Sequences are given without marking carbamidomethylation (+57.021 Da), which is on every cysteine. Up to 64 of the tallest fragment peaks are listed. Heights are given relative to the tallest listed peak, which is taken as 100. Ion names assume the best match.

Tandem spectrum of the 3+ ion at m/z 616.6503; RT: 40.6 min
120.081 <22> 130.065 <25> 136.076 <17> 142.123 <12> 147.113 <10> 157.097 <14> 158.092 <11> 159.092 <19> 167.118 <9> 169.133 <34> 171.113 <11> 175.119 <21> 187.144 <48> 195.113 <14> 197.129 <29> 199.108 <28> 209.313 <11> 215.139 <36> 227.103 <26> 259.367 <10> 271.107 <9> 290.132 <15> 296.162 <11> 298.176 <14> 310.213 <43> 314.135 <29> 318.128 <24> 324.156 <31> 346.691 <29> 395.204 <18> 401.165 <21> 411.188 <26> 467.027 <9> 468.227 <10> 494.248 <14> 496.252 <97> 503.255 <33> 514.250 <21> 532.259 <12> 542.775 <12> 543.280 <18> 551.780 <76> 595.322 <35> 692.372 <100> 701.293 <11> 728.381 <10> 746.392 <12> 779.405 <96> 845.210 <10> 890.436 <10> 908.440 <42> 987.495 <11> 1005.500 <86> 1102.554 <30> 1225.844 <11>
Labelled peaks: 136.076 [Y immonium]; 158.092 [y1-NH3]; 159.092 [W immonium]; 167.118 [int(PP-CO)]; 171.113 [int(TP-CO)]; 175.119 [y1]; 187.144 [a2]; 195.113 [int(PP)]; 197.129 [b2-H2O]; 199.108 [int(TP)]; 215.139 [b2]; 227.103 [int(PE)]; 290.132 [int(MW-CO)]; 296.162 [int(TPP)]; 298.176 [int(PVT)]; 310.213 [b3-H2O]; 314.135 [int(PES)]; 318.128 [int(MW)]; 324.156 [int(PPE)]; 346.691 [y6++]; 395.204 [y3]; 411.188 [int(PPES)]; 494.248 [y9-H2O++]; 496.252 [y4]; 503.255 [y9++]; 532.259 [int(TIMW)]; 542.775 [y10-H2O++]; 551.780 [y10++]; 595.322 [y5]; 692.372 [y6]; 728.381 [b6-H2O]; 746.392 [b6]; 779.405 [y7]; 890.436 [y8-H2O]; 908.440 [y8]; 987.495 [y9-H2O]; 1005.500 [y9]; 1102.554 [y10]
Best candidate: ITIMWTPPESPVTGYR
Estimated confidence: confident, 99%
Formula: C85H130N20O24S | Calculated mass: 1846.9288 Da | Error: +0.2 ppm | Intensity explained: 82% | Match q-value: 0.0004 | Order taken from the database: I1-T2, I3-T6, G14-Y15

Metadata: Cleavage enzyme: trypsin. Tandem mass spectra were obtained on Q Exactive.